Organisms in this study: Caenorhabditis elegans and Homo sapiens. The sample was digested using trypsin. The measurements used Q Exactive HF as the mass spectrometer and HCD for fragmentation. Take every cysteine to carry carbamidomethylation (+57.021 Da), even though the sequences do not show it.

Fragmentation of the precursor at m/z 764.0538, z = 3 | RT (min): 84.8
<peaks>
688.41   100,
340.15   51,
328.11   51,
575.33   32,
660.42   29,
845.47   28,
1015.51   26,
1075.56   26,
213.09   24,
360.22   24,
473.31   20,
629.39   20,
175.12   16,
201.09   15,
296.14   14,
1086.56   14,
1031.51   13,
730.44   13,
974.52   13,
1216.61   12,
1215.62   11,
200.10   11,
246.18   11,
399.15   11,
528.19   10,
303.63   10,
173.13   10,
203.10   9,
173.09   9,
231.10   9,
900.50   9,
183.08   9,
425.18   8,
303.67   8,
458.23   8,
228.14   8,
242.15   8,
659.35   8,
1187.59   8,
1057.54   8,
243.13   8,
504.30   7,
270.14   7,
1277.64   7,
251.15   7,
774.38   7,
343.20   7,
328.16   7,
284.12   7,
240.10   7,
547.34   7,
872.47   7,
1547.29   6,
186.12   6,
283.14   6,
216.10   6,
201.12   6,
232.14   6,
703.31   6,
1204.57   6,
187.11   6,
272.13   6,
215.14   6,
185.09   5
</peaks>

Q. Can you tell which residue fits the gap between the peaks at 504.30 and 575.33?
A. That is a gap of 71.03, so it matches alanine (A) (residue mass 71.04).

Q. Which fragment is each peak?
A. {"y2 +VK": 246.18, "y3 +N": 360.22, "y4 +L": 473.31, "y6 +GV": 629.39, "y7 +T": 730.44, "y8 +D": 845.47, "y9 +E": 974.52, "y10 +T": 1075.56, "b4": 504.30, "b5 +A": 575.33, "b6 +L": 688.41, "b8 +PD": 900.50, "b9 +D": 1015.51, "b10 +A": 1086.56, "b11 +E": 1215.62, "y3-17": 343.20, "y10-18": 1057.54, "y11-17": 1187.59, "a6": 660.42, "int AE-28": 173.09, "int VT-28": 173.13, "int AE-18": 183.08, "int PD-28": 185.09, "int AE": 201.09, "int VT": 201.12, "int ET-28": 203.10, "int PD": 213.09, "int LN": 228.14, "int ET": 231.10, "int PDD": 328.11, "int PDDA": 399.15, "int PDDAE": 528.19, "b11 isotope": 1216.61}

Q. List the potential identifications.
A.
1) RVTFALPDDAETEDTGVLNVK 99%

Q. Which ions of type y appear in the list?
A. y2, y3, y4, y6, y7, y8, y9 and y10.

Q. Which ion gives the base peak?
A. m/z 688.41, ion b6, the first 6 residues (RVTFAL), charge 1+.